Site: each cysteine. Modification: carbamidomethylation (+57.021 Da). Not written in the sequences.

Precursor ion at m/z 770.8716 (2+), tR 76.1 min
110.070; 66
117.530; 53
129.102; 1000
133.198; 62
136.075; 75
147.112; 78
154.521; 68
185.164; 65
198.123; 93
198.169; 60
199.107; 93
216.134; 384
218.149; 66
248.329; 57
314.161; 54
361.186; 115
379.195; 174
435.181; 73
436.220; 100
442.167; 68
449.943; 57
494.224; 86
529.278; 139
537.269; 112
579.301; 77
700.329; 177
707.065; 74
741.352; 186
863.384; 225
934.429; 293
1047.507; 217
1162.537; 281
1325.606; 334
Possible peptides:
#1 SKYDLAYYTSMAK - 99%
Elemental formula: C70H105N15O22S | Error: +0.5 ppm | Backbone bonds with an ion: 10 of 12
Labelled peaks: [(147.112, "y1 +K"), (218.149, "y2 +A"), (436.220, "y4 +SM"), (537.269, "y5 +T"), (700.329, "y6 +Y"), (863.384, "y7 +Y"), (934.429, "y8 +A"), (1047.507, "y9 +L"), (1162.537, "y10 +D"), (1325.606, "y11 +Y"), (216.134, "b2 +SK"), (379.195, "b3 +Y"), (494.224, "b4 +D"), (129.102, "y1-H2O"), (198.123, "b2-H2O"), (199.107, "b2-NH3"), (361.186, "b3-H2O"), (136.075, "Imm-Y")]

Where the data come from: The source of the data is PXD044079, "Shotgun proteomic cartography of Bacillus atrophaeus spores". The sample originates from Bacillus atrophaeus ATCC 9372. Conditions of this sample: strain: ATCC 9372; material: spores; extract: SDS-PAGE single band, trypsin digest. For digestion, trypsin was used. The mass spectrometer used for acquisition was Q Exactive HF.